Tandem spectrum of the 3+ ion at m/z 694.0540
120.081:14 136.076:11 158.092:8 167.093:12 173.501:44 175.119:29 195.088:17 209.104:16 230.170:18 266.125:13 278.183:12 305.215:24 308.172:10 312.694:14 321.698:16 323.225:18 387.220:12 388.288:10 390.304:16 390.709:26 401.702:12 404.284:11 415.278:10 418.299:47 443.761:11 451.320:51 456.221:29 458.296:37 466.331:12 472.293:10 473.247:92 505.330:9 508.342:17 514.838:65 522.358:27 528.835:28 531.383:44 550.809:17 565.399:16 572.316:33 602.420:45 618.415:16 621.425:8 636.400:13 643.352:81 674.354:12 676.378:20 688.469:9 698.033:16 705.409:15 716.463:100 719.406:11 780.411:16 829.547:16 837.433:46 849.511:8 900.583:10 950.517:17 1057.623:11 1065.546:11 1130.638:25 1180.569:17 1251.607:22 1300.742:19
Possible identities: {"(tmtpro)-LLANLADDLGHAVPNSR": "confident, 99%"}
Elemental formula: C84[13C]7H151N25[15N]2O28; Calculated mass: 2079.1397 Da; Explained intensity: 58%; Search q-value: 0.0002; Measured neutral mass: 2079.140 Da
Peak assignments: 175.119 = y1, 473.247 = y4, 572.316 = y5, 643.352 = y6, 780.411 = y7, 390.709 = y7++, 837.433 = y8, 950.517 = y9, 1065.546 = y10, 1180.569 = y11, 1251.607 = y12, 418.299 = b1, 531.383 = b2, 602.420 = b3, 716.463 = b4, 829.547 = b5, 900.583 = b6, 1130.638 = b8, 1300.742 = b10, 719.406 = b11++, 158.092 = y1-NH3, 456.221 = y4-NH3, 390.304 = a1, 688.469 = a4, 167.093 = internal GH-CO, 195.088 = internal GH, 209.104 = internal HA, 266.125 = internal GHA, 308.172 = internal LGH, 305.215 = cleaved tag

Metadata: The sample derives from Rattus norvegicus. Recorded for this sample: material: whole brain. Cleaved with trypsin. The instrument was Orbitrap Fusion, and the fragmentation method was HCD.